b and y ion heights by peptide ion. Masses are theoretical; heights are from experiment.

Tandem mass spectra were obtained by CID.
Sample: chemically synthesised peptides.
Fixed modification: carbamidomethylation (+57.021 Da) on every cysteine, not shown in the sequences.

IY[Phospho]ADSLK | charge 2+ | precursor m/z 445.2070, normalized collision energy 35
147.113, 11 y1
260.197, 3 y2
347.229, 55 y3
357.121, 65 b2
428.158, 9 b3
462.256, 8 y4
533.293, 100 y5
543.185, 60 b4
630.217, 9 b5
743.301, 9 b6
776.323, 69 y6

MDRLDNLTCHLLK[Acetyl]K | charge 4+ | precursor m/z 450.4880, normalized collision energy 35
314.513, 2 y7+++
316.147, 4 b5++
340.726, 3 y5++
352.207, 2 y8+++
373.169, 4 b6++
390.222, 2 y9+++
403.176, 1 b3
419.522, 3 b10+++
420.742, 4 y6++
428.564, 2 y10+++
430.302, 9 y3
471.266, 31 y7++
516.260, 1 b4
518.292, 11 y12+++
527.807, 8 y8++
543.386, 3 y4
556.635, 100 y13+++
560.250, 1 b9++
584.829, 11 y9++
628.779, 2 b10++
631.287, 2 b5
642.342, 2 y10++
680.445, 2 y5
745.330, 4 b6

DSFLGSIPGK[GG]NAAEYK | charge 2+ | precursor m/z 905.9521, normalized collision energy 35
310.176, 2 y2
350.135, 2 b3
463.219, 1 b4
510.256, 2 y4
520.240, 2 b5
546.278, 5 y9++
581.293, 1 y5
607.272, 3 b6
674.846, 6 y12++
695.336, 4 y6
720.356, 4 b7
731.388, 4 y13++
804.923, 2 y14++
848.439, 2 y15++
994.495, 3 y8
1091.548, 100 y9
1204.632, 6 y10
1291.664, 4 y11
1348.686, 8 y12
1501.728, 2 b14

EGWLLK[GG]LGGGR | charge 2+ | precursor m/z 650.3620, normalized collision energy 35
187.071, 2 b2
232.140, 6 y2
289.162, 16 y3
346.183, 73 y4
351.206, 1 y6++
373.151, 18 b3
407.748, 40 y7++
459.267, 88 y5
464.290, 7 y8++
477.774, 2 b7++
486.235, 18 b4
506.285, 1 b8++
557.330, 30 y9++
563.306, 2 b10++
585.841, 15 y10++
599.319, 100 b5
701.405, 89 y6
814.489, 64 y7
841.457, 23 b6
927.573, 22 y8
954.541, 23 b7
1011.562, 8 b8
1068.584, 5 b9
1125.605, 3 b10
1170.674, 3 y10

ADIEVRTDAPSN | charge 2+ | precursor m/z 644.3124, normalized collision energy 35
220.093, 2 y2
300.155, 4 b3
317.146, 47 y3
388.183, 9 y4
429.198, 4 b4
430.217, 3 y8++
486.243, 1 b9++
494.738, 1 y9++
503.210, 2 y5
528.266, 6 b5
534.770, 6 b10++
551.280, 8 y10++
578.286, 11 b11++
604.257, 5 y6
608.794, 2 y11++
684.367, 7 b6
760.358, 13 y7
785.415, 5 b7
859.427, 9 y8
900.442, 16 b8
971.479, 100 b9
988.469, 6 y9
1155.564, 4 b11

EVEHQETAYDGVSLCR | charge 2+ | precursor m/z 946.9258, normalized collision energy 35
448.234, 10 y3
495.220, 7 b4
535.266, 33 y4
623.278, 7 b5
634.334, 7 y5
691.356, 67 y6
699.820, 7 y12++
752.321, 20 b6
768.349, 37 y13++
806.383, 27 y7
832.870, 20 y14++
853.369, 10 b7
859.870, 7 b15++
882.404, 100 y15++
924.406, 13 b8
969.446, 37 y8
1040.483, 17 y9
1087.469, 10 b9
1141.531, 30 y10
1202.496, 40 b10
1270.573, 37 y11
1358.586, 10 b12
1398.632, 23 y12
1718.733, 3 b15